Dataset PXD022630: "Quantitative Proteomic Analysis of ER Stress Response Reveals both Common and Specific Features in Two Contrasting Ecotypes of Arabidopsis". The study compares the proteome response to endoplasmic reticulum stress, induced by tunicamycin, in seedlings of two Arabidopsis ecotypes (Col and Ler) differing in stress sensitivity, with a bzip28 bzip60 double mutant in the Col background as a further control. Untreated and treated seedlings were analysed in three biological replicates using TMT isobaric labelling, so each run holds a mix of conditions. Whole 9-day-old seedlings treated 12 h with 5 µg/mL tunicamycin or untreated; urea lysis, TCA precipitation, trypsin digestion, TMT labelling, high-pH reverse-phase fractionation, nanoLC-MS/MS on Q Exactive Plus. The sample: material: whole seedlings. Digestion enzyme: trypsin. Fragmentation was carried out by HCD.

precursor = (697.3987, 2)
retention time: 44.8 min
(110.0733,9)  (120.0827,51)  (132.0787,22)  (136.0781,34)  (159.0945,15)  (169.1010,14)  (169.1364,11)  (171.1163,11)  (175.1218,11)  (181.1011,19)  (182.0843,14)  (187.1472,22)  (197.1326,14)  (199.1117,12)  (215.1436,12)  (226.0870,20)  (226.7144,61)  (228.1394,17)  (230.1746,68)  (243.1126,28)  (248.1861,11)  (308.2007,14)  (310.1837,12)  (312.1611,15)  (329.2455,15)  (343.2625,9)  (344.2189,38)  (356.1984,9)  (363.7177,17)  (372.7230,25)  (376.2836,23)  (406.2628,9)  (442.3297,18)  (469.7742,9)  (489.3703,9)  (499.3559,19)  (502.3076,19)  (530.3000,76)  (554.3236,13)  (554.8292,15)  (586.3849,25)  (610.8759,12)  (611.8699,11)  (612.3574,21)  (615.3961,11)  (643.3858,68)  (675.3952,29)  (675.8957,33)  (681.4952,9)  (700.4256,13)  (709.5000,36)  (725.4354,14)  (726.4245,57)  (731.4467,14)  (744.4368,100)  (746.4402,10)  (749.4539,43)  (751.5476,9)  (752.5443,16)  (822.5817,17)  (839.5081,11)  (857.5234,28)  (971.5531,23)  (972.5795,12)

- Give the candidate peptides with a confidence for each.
  [TMT6plex]-NWITINQLY
Confidence in the match: 99%

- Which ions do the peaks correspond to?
  744.44: b4 | 530.30: b2 | 230.17: tag ion | 643.39: b3 | 726.42: b4-H2O | 344.22: b1 | 136.08: immonium Y | 857.52: b5 | 502.31: a2 | 159.09: immonium W | 182.08: y1 | 839.51: b5-H2O | 615.40: a3 | 356.20: int(INQ)

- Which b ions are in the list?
  b1, b2, b3, b4 and b5.

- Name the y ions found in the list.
  y1.